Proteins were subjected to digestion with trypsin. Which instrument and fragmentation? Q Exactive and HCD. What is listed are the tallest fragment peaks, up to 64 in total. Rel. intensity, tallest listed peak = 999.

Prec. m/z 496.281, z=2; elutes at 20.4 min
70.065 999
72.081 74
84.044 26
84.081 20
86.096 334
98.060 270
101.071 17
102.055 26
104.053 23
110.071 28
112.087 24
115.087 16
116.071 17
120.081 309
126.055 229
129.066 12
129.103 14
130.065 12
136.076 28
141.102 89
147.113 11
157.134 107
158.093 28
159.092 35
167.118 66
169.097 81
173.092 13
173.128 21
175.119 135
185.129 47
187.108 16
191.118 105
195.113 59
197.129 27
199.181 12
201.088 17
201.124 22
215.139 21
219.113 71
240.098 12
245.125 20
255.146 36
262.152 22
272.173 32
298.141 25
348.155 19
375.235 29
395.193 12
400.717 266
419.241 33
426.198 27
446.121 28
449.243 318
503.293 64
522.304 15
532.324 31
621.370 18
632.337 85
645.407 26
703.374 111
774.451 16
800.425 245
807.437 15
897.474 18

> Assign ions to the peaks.
72.08: imm V; 86.10: imm L/I; 112.09: imm R-NH3; 120.08: imm F; 157.13: a2; 158.09: y1-NH3; 167.12: b2-H2O; 175.12: y1; 185.13: b2; 375.24: y3; 522.30: y4; 621.37: y5; 807.44: y7

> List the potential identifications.
ALADVFSLR [98%]

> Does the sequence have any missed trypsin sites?
No missed cleavages.

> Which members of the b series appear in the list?
b2.

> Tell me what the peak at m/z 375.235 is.
The annotation at m/z 375.235 is y3, which stands for the last 3 residues (SLR), charge 1+.

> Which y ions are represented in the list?
y1, y3, y4, y5 and y7.